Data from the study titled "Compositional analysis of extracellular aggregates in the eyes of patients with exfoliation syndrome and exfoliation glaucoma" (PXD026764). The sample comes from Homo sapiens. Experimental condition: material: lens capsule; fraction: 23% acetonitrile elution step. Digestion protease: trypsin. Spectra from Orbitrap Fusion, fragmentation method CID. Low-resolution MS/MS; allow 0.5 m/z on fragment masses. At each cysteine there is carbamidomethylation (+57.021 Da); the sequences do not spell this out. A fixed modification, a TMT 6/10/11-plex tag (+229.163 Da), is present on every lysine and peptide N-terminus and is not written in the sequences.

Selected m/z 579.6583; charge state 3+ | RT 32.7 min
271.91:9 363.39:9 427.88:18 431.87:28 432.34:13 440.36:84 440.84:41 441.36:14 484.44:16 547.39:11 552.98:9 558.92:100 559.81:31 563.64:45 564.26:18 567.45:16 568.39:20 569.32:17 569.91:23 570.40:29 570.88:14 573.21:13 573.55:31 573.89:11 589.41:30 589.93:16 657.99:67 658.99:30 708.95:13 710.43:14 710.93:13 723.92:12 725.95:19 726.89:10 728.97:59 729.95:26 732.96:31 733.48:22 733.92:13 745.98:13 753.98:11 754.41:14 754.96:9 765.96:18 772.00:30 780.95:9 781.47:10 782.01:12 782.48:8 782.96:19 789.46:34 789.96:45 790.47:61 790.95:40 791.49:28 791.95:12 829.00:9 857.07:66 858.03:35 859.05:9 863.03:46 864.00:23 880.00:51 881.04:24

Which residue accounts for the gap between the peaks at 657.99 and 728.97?
The observed gap, 70.98, agrees with the residue mass of alanine (A), 71.04.

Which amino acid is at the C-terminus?
That is arginine (R).

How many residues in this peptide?
14 residues in total.

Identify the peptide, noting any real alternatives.
SLEVAQPGPSNRPR (0.99)

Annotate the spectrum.
y2 at 271.91 | y3 at 427.88 | y8^2 at 440.36 | b3 at 558.92 | b3 13C at 559.81 | precursor-H2O^3 at 573.55 | y11^2 at 589.41 | b4 at 657.99 | b4 13C at 658.99 | y13^2 at 710.43 | y6 at 725.95 | y6 13C at 726.89 | b5 at 728.97 | b5 13C at 729.95 | b12^2 at 732.96 | y7 at 782.96 | b6 at 857.07 | b6 13C at 858.03 | y8 at 880.00 | y8 13C at 881.04

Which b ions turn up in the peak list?
b3, b4, b5, b6 and b12.